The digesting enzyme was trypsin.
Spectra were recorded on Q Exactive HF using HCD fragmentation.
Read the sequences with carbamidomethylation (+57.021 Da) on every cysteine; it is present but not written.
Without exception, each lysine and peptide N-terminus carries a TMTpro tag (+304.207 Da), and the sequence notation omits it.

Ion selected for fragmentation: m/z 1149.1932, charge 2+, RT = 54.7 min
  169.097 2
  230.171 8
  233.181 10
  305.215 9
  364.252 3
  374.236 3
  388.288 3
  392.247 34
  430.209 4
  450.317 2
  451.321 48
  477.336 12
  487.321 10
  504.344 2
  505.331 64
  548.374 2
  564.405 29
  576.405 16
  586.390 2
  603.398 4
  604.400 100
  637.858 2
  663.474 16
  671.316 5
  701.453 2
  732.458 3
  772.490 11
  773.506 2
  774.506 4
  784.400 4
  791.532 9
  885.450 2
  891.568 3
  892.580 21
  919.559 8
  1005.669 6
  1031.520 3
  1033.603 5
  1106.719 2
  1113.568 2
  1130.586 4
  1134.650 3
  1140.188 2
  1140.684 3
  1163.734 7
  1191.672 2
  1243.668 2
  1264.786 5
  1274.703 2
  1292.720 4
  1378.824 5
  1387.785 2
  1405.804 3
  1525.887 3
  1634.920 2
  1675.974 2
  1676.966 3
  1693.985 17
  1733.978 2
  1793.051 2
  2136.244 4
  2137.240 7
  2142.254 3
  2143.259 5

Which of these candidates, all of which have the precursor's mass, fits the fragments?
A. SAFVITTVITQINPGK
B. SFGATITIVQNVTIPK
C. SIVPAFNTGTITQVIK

Candidate C.

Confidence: 99%
Fragment matches:
m/z 604.400: b3
m/z 505.331: b2
m/z 451.321: y1
m/z 392.247: b1
m/z 564.405: y2
m/z 892.580: y5
m/z 1693.985: y13
m/z 663.474: y3
m/z 576.405: a3
m/z 477.336: a2
m/z 772.490: b5
m/z 487.321: b2-H2O
m/z 305.215: tag ion
m/z 791.532: y4
m/z 919.559: b6
m/z 1163.734: y8
m/z 1005.669: y6
m/z 1033.603: b7
m/z 1378.824: y10
m/z 1264.786: y9
m/z 1292.720: b10
m/z 774.506: y4-NH3
m/z 430.209: int PAFN
m/z 1140.684: prec-NH3++
m/z 364.252: a1
m/z 1405.804: b11
m/z 1134.650: b8
m/z 1525.887: y11
m/z 1676.966: y13-NH3
m/z 891.568: a6
m/z 1733.978: b14
m/z 1675.974: y13-H2O
m/z 1634.920: b13
m/z 1106.719: y7
m/z 701.453: b4
m/z 169.097: int PA
m/z 1387.785: b11-H2O
m/z 586.390: b3-H2O
m/z 1274.703: b10-H2O
m/z 1140.188: prec-H2O++
m/z 1191.672: b9
m/z 1793.051: y14